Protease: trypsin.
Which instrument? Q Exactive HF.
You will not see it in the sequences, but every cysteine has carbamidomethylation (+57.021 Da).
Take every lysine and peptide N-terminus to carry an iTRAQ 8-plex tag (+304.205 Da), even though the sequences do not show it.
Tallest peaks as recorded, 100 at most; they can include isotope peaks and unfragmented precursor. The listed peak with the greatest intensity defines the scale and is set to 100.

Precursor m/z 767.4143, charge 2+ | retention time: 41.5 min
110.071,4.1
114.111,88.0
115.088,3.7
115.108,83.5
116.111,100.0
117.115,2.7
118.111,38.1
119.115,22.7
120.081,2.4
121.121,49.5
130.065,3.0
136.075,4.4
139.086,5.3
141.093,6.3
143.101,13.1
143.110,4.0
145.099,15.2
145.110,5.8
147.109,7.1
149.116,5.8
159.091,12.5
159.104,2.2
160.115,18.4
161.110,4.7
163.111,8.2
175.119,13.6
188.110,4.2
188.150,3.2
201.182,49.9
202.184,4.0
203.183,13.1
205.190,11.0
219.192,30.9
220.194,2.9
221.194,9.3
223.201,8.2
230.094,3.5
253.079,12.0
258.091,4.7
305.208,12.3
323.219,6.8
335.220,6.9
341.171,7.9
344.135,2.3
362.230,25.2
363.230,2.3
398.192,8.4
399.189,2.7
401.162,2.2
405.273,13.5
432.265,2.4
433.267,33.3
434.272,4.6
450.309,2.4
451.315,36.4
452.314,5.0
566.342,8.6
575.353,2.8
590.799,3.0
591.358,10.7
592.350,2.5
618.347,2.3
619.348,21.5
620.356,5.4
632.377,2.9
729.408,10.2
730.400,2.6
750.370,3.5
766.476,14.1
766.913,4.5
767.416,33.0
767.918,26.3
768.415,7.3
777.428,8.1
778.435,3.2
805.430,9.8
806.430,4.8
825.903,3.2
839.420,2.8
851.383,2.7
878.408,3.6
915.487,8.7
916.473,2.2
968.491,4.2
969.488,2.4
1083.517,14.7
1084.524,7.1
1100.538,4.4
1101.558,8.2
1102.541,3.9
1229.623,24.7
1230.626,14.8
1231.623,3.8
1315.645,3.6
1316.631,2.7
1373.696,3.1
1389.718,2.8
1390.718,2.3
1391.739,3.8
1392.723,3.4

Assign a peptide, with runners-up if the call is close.
GAWWYDK
Match confidence: very strong, 99%
Not ruled out: none in contention

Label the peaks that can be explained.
{"114.111": "reporter", "115.108": "reporter", "116.111": "reporter", "117.115": "reporter", "118.111": "reporter", "119.115": "reporter", "121.121": "reporter", "136.075": "imm Y", "159.091": "imm W", "362.230": "b1+", "363.230": "b1+ isotope", "405.273": "a2+", "433.267": "b2+", "434.272": "b2+ isotope", "451.315": "y1+", "566.342": "y2+", "591.358": "a3+", "619.348": "b3+", "620.356": "b3+ isotope", "729.408": "y3+", "767.416": "p++", "767.918": "p++ isotope", "768.415": "p++ 2nd isotope", "777.428": "a4+", "778.435": "a4+ isotope", "805.430": "b4+", "806.430": "b4+ isotope", "915.487": "y4+", "968.491": "b5+", "969.488": "b5+ isotope", "1083.517": "b6+", "1084.524": "b6+ isotope", "1101.558": "y5+"}

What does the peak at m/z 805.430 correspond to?
The signal at m/z 805.430 corresponds to b4+, namely the first 4 residues (GAWW), charge 1+.

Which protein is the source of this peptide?
FreD (C7M84_003608, A0A423TMP9), residues 263 to 269 (other genes whose proteins hold it: 2).

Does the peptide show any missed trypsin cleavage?
No site was missed.